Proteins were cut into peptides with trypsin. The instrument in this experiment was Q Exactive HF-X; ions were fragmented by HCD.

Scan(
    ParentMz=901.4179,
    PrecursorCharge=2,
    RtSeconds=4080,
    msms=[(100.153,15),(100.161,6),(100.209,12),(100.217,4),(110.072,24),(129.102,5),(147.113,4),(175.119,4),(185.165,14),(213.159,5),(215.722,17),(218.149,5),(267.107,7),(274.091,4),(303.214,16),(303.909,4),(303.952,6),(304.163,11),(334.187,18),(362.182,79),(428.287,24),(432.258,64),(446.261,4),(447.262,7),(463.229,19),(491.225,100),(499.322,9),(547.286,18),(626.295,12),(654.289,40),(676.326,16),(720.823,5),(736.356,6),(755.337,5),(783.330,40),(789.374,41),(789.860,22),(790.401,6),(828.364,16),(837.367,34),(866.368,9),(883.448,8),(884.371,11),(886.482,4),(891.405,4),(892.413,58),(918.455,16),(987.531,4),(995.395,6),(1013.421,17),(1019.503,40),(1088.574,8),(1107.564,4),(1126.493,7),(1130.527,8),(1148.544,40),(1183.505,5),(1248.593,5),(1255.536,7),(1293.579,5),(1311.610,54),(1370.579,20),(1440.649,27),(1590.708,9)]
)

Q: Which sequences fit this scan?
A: (pyro)-QLHEYETELEDERK
Reliability: 0.99
Alternatives: -

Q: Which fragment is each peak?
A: 110.072 imm H, 129.102 y1-H2O, 147.113 y1, 267.107 internal HE, 303.214 y2, 334.187 a3, 362.182 b3, 432.258 y3, 463.229 a4, 491.225 b4, 547.286 y4, 626.295 a5, 654.289 b5, 676.326 y5, 720.823 y11++, 755.337 a6, 783.330 b6, 828.364 b13++, 866.368 b7-H2O, 884.371 b7, 892.413 precursor-H2O++, 918.455 y7, 1013.421 b8, 1019.503 y8, 1126.493 b9, 1130.527 y9-H2O, 1148.544 y9, 1255.536 b10, 1311.610 y10, 1370.579 b11, 1440.649 y11

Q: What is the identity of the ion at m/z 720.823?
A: Ion y11++ is the peak at m/z 720.823: the last 11 residues (EYETELEDERK), charge 2+.

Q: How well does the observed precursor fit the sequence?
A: Using the theoretical m/z of 901.4156, one obtains an error of +2.6 ppm.